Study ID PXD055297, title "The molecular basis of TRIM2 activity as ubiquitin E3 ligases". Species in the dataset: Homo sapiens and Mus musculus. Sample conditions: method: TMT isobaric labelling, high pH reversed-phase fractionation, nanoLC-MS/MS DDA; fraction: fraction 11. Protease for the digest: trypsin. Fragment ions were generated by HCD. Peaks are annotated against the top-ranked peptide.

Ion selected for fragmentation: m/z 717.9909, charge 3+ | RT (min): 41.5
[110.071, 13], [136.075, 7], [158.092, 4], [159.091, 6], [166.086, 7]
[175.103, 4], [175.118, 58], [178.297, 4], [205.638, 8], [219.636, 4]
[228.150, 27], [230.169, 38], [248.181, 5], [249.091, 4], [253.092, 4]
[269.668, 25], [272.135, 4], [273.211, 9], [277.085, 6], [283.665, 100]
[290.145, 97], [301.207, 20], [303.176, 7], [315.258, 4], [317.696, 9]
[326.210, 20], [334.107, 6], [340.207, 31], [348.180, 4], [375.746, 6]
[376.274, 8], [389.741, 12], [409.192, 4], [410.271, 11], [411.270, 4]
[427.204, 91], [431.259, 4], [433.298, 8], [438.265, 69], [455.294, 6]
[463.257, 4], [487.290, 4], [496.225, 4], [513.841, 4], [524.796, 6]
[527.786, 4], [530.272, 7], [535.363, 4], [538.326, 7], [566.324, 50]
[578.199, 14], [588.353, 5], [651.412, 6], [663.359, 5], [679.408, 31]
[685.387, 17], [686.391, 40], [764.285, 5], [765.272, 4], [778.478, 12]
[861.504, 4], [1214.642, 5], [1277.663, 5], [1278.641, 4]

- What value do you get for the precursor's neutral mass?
  That works out to 2150.951 Da: (m/z − 1.00728) × 3.

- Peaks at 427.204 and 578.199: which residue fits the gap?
  Spacing 150.995 -> cysteine (C) with trioxidation, residue mass 150.994.

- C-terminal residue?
  R = arginine.

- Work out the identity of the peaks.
  175.12 (y1), 290.15 (y2), 427.20 (y3), 578.20 (y4), 301.21 (b1), 438.27 (b2), 219.64 (b2++), 566.32 (b3), 283.67 (b3++), 679.41 (b4), 340.21 (b4++), 778.48 (b5), 389.74 (b5++), 463.26 (b6++), 158.09 (y1-NH3), 272.14 (y2-H2O), 409.19 (y3-H2O), 273.21 (a1), 410.27 (a2), 538.33 (a3), 651.41 (a4), 249.09 (M(+15.99)E-CO internal), 253.09 (HD internal), 277.09 (M(+15.99)E internal), 334.11 (M(+15.99)EG internal), 110.07 (immonium H), 136.08 (immonium Y), 159.09 (immonium W), 230.17 (whole tag)

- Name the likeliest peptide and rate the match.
  (+229.16)-AHQLVM(+15.99)EGYNWC(+47.98)HDR (probable)